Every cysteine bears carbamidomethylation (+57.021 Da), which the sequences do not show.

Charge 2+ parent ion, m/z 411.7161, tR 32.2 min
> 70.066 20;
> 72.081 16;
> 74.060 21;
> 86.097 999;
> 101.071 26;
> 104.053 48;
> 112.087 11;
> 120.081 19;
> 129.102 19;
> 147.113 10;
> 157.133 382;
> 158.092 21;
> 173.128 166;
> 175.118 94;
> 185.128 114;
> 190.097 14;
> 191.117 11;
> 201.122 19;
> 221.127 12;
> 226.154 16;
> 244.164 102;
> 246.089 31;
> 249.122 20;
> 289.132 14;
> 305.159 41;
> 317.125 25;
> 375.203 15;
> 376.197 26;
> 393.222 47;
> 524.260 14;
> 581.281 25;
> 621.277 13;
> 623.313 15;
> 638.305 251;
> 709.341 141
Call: LAGGMAFR
How sure: secure
Molecular formula: C36H59N11O9S
Precursor mass error: -5.0 ppm
Matched intensity: 82%
Cleavages seen: 6 of 7
Protein: Uncharacterized protein (NITMOv2_1266, A0A0K2G9Z6)
Residues: 293-300
Organism: Nitrospira moscoviensis
Stretches of unproven order: A6-F7
Ion assignments: y1 = 175.118, y3 = 393.222, y4 = 524.260, y5 = 581.281, y6 = 638.305, y7 = 709.341, b2 = 185.128, y1-NH3 = 158.092, y2-NH3 = 305.159, y3-NH3 = 376.197, y6-NH3 = 621.277, a2 = 157.133, int GGM = 246.089, int AGGM = 317.125, imm. L/I = 86.097, imm. M = 104.053, imm. R-NH3 = 112.087, imm. F = 120.081

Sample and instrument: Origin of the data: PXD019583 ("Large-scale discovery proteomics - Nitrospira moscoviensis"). The sample under study is from Nitrospira moscoviensis. Experimental condition: run type: fraction series; strain: M-1; genome: NZ_CP011801.1; material: cells; medium: NOB mineral salts medium with nitrite; setting: membrane bioreactor, steady state; extract: soluble protein fraction, high pH reversed-phase fractionated; fraction: high pH fraction 8. Proteins were subjected to digestion with trypsin. Note that the instrument was Q Exactive.